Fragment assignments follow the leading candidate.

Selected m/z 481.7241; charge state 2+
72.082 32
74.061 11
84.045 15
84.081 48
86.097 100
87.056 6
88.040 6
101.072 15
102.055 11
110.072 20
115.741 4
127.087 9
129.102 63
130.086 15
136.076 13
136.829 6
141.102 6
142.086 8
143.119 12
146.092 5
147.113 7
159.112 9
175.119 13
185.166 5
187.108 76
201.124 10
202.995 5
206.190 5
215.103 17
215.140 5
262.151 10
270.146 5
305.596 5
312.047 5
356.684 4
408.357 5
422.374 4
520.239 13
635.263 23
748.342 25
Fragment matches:
72.082  immonium V
84.045  immonium E-H2O
86.097  immonium L/I
88.040  a_1
102.055  immonium E
175.119  y_1
187.108  a_2
215.103  b_2
262.151  y_2
520.239  y_4
635.263  y_5
748.342  y_6
Peptide matches:
1. DVLDEESR (0.98)
Chemical formula: C38H63N11O18
Calculated mass: 961.4353 Da
Matched intensity: 52%
Source protein: Sorting nexin-16 (Snx16, Q8C080)
Protein's organism: Mus musculus
Measured neutral mass: 961.434 Da
Residues whose order the peaks leave open: D1-V2

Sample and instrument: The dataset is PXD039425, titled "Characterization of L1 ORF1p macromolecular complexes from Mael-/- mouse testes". In terms of species, the sample is from Mus musculus. Protein cleavage by trypsin. For these measurements the instrument was Q Exactive and fragmentation was done by HCD.